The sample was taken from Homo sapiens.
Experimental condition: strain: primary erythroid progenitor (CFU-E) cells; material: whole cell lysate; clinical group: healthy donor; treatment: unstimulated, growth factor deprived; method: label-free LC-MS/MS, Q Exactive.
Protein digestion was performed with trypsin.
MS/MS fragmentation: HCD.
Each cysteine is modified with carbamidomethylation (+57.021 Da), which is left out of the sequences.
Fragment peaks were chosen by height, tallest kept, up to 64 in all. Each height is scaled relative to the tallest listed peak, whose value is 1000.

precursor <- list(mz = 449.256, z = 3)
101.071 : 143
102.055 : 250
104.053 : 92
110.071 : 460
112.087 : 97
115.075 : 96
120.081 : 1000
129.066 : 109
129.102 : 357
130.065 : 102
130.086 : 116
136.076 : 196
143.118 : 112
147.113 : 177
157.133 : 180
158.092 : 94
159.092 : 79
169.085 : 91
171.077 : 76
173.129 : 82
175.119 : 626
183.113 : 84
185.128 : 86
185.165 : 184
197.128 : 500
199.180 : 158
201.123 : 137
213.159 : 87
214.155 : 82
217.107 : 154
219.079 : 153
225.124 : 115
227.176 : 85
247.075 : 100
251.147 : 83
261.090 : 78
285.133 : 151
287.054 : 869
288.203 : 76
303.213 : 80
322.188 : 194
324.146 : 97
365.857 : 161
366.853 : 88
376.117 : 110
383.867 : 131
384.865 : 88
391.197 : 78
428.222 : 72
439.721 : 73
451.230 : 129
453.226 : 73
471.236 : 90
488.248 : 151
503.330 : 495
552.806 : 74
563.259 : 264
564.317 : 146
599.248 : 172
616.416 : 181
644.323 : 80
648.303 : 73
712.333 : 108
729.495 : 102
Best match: QLDMELISLKR (0.99)
Monoisotopic mass: 1344.7435 Da | Matched intensity: 26% | Bond coverage: 6 of 10
Peak assignments: y1 (175.119) | y4 (503.330) | Imm-E (102.055) | y5 (616.416) | b5-H2O (599.248) | a1 (101.071) | b2-NH3 (225.124) | internal DME (376.117) | b6-H2O (712.333) | y6 (729.495) | Imm-R-NH3 (112.087) | y1-NH3 (158.092) | Imm-M (104.053) | a2 (214.155) | y2 (303.213) | y9 2+ (552.806)